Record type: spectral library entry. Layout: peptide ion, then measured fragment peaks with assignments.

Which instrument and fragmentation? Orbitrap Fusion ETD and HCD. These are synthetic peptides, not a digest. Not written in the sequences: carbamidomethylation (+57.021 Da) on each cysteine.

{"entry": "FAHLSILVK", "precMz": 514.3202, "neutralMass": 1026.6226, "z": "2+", "ms2": [[110.071, 22, "imm. H"], [120.081, 42, "imm. F"], [129.102, 22, "y1-H2O+"], [130.086, 14, "y1-NH3+"], [136.076, 7], [147.113, 37, "y1+"], [155.118, 13], [175.119, 9], [185.129, 4], [191.118, 30, "a2+"], [199.180, 10, "IL-CO internal"], [209.165, 9], [215.139, 4], [219.079, 5], [219.113, 10, "b2+"], [219.149, 4], [227.174, 6, "IL internal"], [246.181, 24, "y2+"], [251.150, 7, "HL internal"], [254.185, 16], [267.149, 8], [269.185, 25], [285.133, 5], [314.206, 5, "LSI internal"], [330.147, 6], [332.163, 8], [338.159, 8, "b3-H2O+"], [340.260, 4], [356.171, 29, "b3+"], [359.266, 9, "y3+"], [368.255, 5], [401.182, 7], [405.265, 100, "y7++"], [417.220, 32], [452.285, 5], [469.255, 13, "b4+"], [478.801, 16], [496.801, 8], [511.250, 15], [516.289, 15], [556.289, 7, "b5+"], [559.381, 20, "y5+"], [564.349, 10], [594.288, 4], [631.315, 11], [644.331, 6], [651.360, 15, "b6-H2O+"], [663.422, 6], [669.370, 11, "b6+"], [672.465, 33, "y6+"], [695.375, 6], [733.321, 9], [745.357, 20], [764.340, 8], [765.361, 4], [782.469, 17], [783.459, 5], [800.422, 4], [801.418, 6], [809.531, 19, "y7+"], [810.516, 4], [844.449, 8], [896.426, 5], [913.448, 16]]}
ID confidence: very strong, 99%

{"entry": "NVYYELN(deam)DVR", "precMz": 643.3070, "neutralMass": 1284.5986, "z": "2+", "ms2": [[119.164, 3], [120.080, 1], [127.086, 4], [129.102, 1], [136.076, 25, "imm. Y"], [141.102, 9], [147.406, 1], [147.419, 2], [169.097, 11], [175.119, 9, "y1+"], [178.215, 4], [186.123, 100, "a2+"], [214.118, 39, "b2+"], [257.159, 1, "y2-NH3+"], [263.139, 1, "VY internal"], [274.187, 65, "y2+"], [293.113, 2, "YE internal"], [299.138, 13, "YY-CO internal"], [299.173, 1], [318.143, 3], [323.172, 3], [327.132, 6, "YY internal"], [332.161, 3], [359.171, 1, "b3-H2O+"], [377.182, 20, "b3+"], [389.214, 27, "y3+"], [408.188, 1], [432.206, 1], [449.233, 1], [456.177, 5, "YYE internal"], [487.216, 1, "y4-NH3+"], [504.240, 20, "y4+"], [515.243, 7], [528.271, 1], [546.287, 7], [591.282, 1], [617.325, 24, "y5+"], [625.331, 7], [634.303, 1, "prec-H2O++"], [669.283, 1, "b5+"], [728.356, 4, "y6-H2O+"], [746.367, 30, "y6+"], [908.454, 1], [909.429, 56, "y7+"], [1054.481, 1, "y8-H2O+"], [1071.498, 1], [1072.494, 83, "y8+"], [1181.546, 8], [1182.566, 2]]}
ID confidence: very strong, 99%

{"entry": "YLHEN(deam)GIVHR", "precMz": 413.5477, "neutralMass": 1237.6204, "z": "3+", "ms2": [[110.071, 57, "imm. H"], [136.076, 85, "imm. Y"], [138.066, 3], [143.118, 4], [156.592, 15, "y2++"], [158.092, 3, "y1-NH3+"], [166.061, 6], [175.119, 49, "y1+"], [206.126, 24, "y3++"], [223.155, 4, "LH-CO internal"], [234.122, 4], [237.135, 6, "VH internal"], [239.113, 12, "HE-CO internal"], [249.099, 7, "HE-H2O internal"], [249.159, 37, "a2+"], [251.150, 15, "LH internal"], [252.146, 5], [262.668, 3, "y4++"], [267.108, 24, "HE internal"], [285.118, 4], [291.179, 13, "y5++"], [294.167, 8, "y2-H2O+"], [295.150, 9, "y2-NH3+"], [312.177, 88, "y2+"], [313.684, 9], [321.498, 24, "y8+++"], [348.692, 4, "y6++"], [359.191, 5, "y9+++"], [364.124, 4, "HEN(deam)-H2O internal"], [369.176, 6], [380.192, 6, "LHE internal"], [382.134, 10, "HEN(deam) internal"], [394.220, 5, "y3-NH3+"], [396.203, 6, "b3-H2O+"], [400.700, 6], [404.209, 9, "y7-H2O++"], [411.245, 100, "y3+"], [421.146, 10], [439.156, 19, "HEN(deam)G internal"], [463.731, 5], [472.738, 6, "y8-H2O++"], [481.743, 44, "y8++"], [495.219, 3, "LHEN(deam) internal"], [524.244, 6, "b9-NH3++"], [524.331, 7, "y4+"], [529.305, 4], [538.285, 7, "y9++"], [543.255, 12, "b4+"], [552.240, 20], [580.237, 3], [581.351, 32, "y5+"], [626.364, 4], [628.337, 4], [651.306, 4], [679.352, 4, "y6-NH3+"], [687.308, 8, "a6+"], [696.378, 30, "y6+"], [697.394, 8], [698.273, 4, "b6-NH3+"], [715.304, 35, "b6+"], [800.392, 6, "a7+"], [807.406, 4, "y7-H2O+"], [825.420, 29, "y7+"], [828.386, 11, "b7+"]]}
ID confidence: very strong, 99%

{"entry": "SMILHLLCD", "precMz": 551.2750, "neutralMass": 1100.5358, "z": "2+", "ms2": [[104.053, 4, "imm. M"], [110.071, 13, "imm. H"], [120.081, 16], [129.102, 5], [133.043, 38, "imm. C(cam)"], [143.081, 83], [147.113, 7], [179.048, 5], [183.149, 11], [185.163, 5], [191.085, 100, "a2+"], [199.071, 5], [199.180, 6], [211.144, 10], [219.080, 54, "b2+"], [232.026, 7], [251.150, 25, "LH internal"], [274.120, 6, "LC internal"], [276.064, 17, "y2-H2O+"], [277.048, 19], [294.075, 94, "y2+"], [312.155, 7], [332.162, 15, "b3+"], [346.222, 7], [358.214, 7, "MIL internal"], [364.234, 62, "ILH internal"], [383.230, 7], [390.743, 15], [392.228, 7], [407.159, 5, "y3+"], [411.222, 7], [428.213, 5], [449.322, 6], [477.318, 48, "ILHL internal"], [503.283, 13], [520.241, 5, "y4+"], [554.310, 11, "a5+"], [562.405, 6], [575.295, 5], [582.306, 33, "b5+"], [590.401, 37], [609.350, 5], [616.366, 30], [637.346, 9], [646.329, 10], [657.301, 27, "y5+"], [659.429, 5], [667.397, 10, "a6+"], [677.375, 7, "b6-H2O+"], [695.390, 69, "b6+"], [715.433, 16], [722.437, 9], [745.398, 7], [750.431, 18], [770.385, 32, "y6+"], [780.481, 7, "a7+"], [790.465, 4, "b7-H2O+"], [795.458, 8], [808.474, 45, "b7+"], [865.456, 5, "y7-H2O+"], [883.469, 57, "y7+"], [888.541, 5], [892.464, 15], [968.503, 5, "b8+"]]}
ID confidence: very strong, 99%

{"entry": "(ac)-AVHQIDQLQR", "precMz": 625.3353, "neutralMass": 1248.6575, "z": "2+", "ms2": [[101.071, 5, "imm. Q"], [110.071, 76, "imm. H"], [120.081, 12], [129.103, 7], [130.086, 4], [136.076, 15], [147.113, 6], [175.118, 25, "y1+"], [178.211, 4], [191.082, 5], [231.112, 9], [232.140, 5], [235.108, 5], [237.134, 8, "VH internal"], [249.097, 4], [249.123, 18], [259.108, 5], [262.150, 14], [266.124, 18, "HQ internal"], [286.149, 6, "y2-NH3+"], [303.177, 7, "y2+"], [322.191, 7, "a3+"], [350.183, 38, "b3+"], [365.193, 6, "VHQ internal"], [367.207, 11], [375.234, 7], [416.261, 5, "y3+"], [478.239, 30, "b4+"], [494.228, 7, "HQID internal"], [501.758, 26], [519.277, 90, "y8++"], [522.210, 4], [525.759, 5], [538.295, 9], [544.320, 40, "y4+"], [568.813, 11, "y9++"], [585.276, 5], [591.325, 9, "b5+"], [616.338, 8], [616.822, 21, "prec-NH3++"], [621.337, 6], [632.294, 5], [659.346, 31, "y5+"], [685.332, 5], [706.351, 10, "b6+"], [729.345, 7], [735.379, 6], [771.356, 7], [772.432, 72, "y6+"], [799.378, 7], [822.412, 7], [823.382, 5], [834.412, 5, "b7+"], [882.491, 9], [883.470, 16, "y7-NH3+"], [886.412, 4], [887.401, 6], [899.407, 7], [900.489, 100, "y7+"], [909.446, 9], [910.434, 5], [973.436, 9], [1037.546, 31, "y8+"], [1050.511, 7]]}
ID confidence: strong, 90%

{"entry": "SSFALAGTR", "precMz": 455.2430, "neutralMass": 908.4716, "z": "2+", "ms2": [[101.070, 4, "AG-CO internal"], [102.055, 6], [110.071, 9], [116.070, 3], [120.081, 99, "imm. F"], [129.066, 8, "AG internal"], [129.102, 14], [130.086, 6], [131.081, 3, "GT-CO internal"], [136.076, 15], [143.118, 3], [145.097, 8], [147.076, 21, "a2+"], [147.113, 10], [157.060, 3, "b2-H2O+"], [157.133, 4, "AL-CO internal"], [158.092, 4, "y1-NH3+"], [159.076, 4, "GT internal"], [159.091, 4], [159.112, 3], [173.091, 5], [175.071, 15, "b2+"], [175.119, 15, "y1+"], [183.149, 8], [185.092, 4], [185.128, 5, "AL internal"], [191.118, 15, "FA-CO internal"], [207.112, 10, "SF-CO internal"], [211.143, 5], [213.086, 6], [219.113, 17, "FA internal"], [221.127, 6], [230.113, 3, "AGT internal"], [235.107, 12, "SF internal"], [304.128, 43, "b3-H2O+"], [306.145, 5, "SFA internal"], [316.160, 4, "y3-NH3+"], [322.139, 18, "b3+"], [332.196, 3, "FAL internal"], [333.187, 36, "y3+"], [342.130, 3], [347.168, 3], [365.181, 4, "a4+"], [375.166, 6, "b4-H2O+"], [387.198, 6, "y4-NH3+"], [393.176, 14, "b4+"], [404.224, 83, "y4+"], [419.228, 4, "SFAL internal"], [517.308, 100, "y5+"], [566.294, 8], [582.333, 4], [583.336, 9], [588.346, 99, "y6+"], [592.311, 3], [613.368, 3], [627.338, 3], [688.360, 3], [700.402, 7], [721.355, 5], [726.412, 3], [735.414, 56, "y7+"], [737.401, 4], [811.389, 4], [822.437, 3]]}
ID confidence: very strong, 99%